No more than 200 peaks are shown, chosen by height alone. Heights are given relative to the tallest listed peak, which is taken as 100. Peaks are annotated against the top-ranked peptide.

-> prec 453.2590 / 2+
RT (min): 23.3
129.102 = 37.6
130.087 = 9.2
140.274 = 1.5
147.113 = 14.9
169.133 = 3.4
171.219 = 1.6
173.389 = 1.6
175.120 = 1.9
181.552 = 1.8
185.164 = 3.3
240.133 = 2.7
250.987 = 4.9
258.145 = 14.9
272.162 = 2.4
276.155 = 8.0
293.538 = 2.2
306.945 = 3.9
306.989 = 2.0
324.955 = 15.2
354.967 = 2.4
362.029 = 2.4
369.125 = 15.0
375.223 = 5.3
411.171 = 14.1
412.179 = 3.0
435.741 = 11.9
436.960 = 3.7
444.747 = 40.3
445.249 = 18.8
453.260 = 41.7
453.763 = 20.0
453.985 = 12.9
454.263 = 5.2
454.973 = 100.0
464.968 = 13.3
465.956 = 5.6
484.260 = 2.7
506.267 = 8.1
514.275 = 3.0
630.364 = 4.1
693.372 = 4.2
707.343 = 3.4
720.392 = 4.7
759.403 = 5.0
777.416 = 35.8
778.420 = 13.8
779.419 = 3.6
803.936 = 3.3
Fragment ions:
prec 2+	453.260
prec-NH3 2+	444.747
y1-H2O	129.102
y7	777.416
prec 2+ 13C	453.763
int TLMV	445.249
y1	147.113
y2-H2O	258.145
y7 13C	778.420
y1-NH3	130.087
y4	506.267
y2	276.155
y3	375.223
prec 2+ 13C2	454.263
b7	759.403
y6	720.392
b6	630.364
y7 13C2	779.419
int GTL	272.162
Best candidate: KGTLMVEK
Reliability: 0.99
Other possibilities: none
Formula: C39H72N10O12S; Precursor mass error: -1.9 ppm; Taxon: Homo sapiens; Observed mass: 904.503 Da

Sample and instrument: The sample was taken from Homo sapiens. Peptides were produced with trypsin as the protease. The data were collected using HCD fragmentation.